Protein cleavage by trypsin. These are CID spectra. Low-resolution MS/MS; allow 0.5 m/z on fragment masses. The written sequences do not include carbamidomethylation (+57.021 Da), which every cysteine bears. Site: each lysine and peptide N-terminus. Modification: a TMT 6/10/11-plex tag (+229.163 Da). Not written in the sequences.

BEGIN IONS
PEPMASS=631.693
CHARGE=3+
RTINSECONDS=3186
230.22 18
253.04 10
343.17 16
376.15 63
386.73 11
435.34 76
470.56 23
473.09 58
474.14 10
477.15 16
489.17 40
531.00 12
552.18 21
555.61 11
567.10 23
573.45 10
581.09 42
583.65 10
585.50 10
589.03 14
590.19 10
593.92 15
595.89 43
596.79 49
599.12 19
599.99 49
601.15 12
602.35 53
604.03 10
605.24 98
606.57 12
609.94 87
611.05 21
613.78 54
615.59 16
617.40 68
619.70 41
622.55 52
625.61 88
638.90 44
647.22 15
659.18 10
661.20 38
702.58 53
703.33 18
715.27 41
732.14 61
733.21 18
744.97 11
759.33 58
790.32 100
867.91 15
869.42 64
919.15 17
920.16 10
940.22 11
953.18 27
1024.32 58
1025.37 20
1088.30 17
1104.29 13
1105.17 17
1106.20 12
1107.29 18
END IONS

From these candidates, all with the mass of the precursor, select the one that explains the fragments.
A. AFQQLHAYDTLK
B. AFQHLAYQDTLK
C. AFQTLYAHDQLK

AFQTLYAHDQLK, candidate C. Match counts for b and y ions: 8 for A, 7 for B and 17 for C.

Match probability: 99%
Fragment ions: 790.32 b(5), 625.61 prec-H2O^3, 435.34 y(5)^2, 617.40 y(3), 869.42 y(5), 376.15 y(1), 732.14 y(4), 1024.32 b(7), 759.33 b(11)^2, 702.58 b(10)^2, 638.90 b(9)^2, 581.09 b(8)^2, 489.17 y(2), 470.56 y(6)^2, 552.18 y(7)^2, 1025.37 b(7) M+1, 733.21 y(4) M+1, 477.15 b(6)^2, 940.22 y(6), 659.18 y(9)^2 or b(4)-H2O